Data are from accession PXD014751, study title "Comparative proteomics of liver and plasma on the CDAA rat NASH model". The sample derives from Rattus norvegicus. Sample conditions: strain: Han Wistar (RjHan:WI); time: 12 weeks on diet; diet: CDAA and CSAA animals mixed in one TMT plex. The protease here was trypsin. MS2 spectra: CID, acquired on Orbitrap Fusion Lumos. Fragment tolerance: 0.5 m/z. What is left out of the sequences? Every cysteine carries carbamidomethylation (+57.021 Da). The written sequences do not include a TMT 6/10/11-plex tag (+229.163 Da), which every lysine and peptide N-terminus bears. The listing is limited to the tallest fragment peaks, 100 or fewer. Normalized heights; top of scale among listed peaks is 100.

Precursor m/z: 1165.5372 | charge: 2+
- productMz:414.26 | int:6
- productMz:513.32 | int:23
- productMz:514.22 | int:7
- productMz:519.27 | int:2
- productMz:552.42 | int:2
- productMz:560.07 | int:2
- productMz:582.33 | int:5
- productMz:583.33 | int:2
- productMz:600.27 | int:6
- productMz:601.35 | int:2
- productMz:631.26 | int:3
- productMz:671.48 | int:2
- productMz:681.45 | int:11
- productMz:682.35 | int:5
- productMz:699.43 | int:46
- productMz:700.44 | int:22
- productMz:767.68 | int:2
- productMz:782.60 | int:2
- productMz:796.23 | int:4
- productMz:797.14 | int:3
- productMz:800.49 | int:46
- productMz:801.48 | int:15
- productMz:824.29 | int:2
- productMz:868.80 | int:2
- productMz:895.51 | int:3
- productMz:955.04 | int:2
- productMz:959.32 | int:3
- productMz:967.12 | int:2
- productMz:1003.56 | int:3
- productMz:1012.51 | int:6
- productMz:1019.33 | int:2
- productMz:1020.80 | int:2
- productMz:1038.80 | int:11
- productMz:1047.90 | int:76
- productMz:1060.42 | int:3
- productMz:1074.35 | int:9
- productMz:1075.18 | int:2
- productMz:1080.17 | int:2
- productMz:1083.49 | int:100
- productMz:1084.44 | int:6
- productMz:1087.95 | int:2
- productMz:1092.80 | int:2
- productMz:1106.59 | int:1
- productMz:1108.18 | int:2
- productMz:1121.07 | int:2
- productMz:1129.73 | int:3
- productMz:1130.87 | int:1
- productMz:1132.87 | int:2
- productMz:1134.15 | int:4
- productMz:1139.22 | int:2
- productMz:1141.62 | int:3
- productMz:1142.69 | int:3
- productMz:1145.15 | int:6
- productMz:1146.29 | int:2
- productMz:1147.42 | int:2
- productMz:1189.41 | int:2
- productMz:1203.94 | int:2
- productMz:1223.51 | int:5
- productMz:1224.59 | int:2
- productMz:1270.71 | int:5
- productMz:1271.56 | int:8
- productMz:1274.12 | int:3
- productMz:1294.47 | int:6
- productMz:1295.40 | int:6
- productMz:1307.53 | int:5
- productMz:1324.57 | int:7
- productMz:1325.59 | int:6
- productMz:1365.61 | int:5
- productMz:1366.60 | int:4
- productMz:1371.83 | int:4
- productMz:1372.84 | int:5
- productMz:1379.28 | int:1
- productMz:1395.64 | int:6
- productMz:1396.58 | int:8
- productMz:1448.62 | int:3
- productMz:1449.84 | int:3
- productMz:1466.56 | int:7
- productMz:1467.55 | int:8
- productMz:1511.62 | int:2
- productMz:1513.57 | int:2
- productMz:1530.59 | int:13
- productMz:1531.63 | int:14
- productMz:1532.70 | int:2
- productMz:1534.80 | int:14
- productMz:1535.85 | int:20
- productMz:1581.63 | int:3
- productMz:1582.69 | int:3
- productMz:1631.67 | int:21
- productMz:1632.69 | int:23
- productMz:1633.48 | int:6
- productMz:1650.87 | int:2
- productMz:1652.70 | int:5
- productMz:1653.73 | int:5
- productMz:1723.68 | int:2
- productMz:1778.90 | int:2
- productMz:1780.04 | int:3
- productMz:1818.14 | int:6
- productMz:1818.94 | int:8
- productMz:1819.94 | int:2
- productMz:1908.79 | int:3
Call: ALVSVTPDEETYDEEDAAF (confidence 0.99)
Formula: C99[13C]4H153N20[15N]O40; Monoisotopic mass: 2329.0688 Da; Precursor error: -3.9 ppm; Share of listed intensity explained: 39%; Backbone bonds with an ion: 11 of 18; Protein's organism: Rattus norvegicus; Peptide ends: one end was not made by the enzyme
Matched peaks:
  796.23 y7
  959.32 y8
  1060.42 y9
  1530.59 y13
  1631.67 y14
  414.26 b2
  513.32 b3
  600.27 b4
  699.43 b5
  800.49 b6
  1012.51 b8
  1141.62 b9
  1270.71 b10
  1371.83 b11
  1534.80 b12
  1778.90 b14
  582.33 b4-H2O
  681.45 b5-H2O
  671.48 a5
  514.22 b3 isotope
  583.33 b4-H2O isotope
  601.35 b4 isotope
  682.35 b5-H2O isotope
  700.44 b5 isotope
  797.14 y7 isotope
  801.48 b6 isotope
  1142.69 b9 isotope
  1531.63 y13 isotope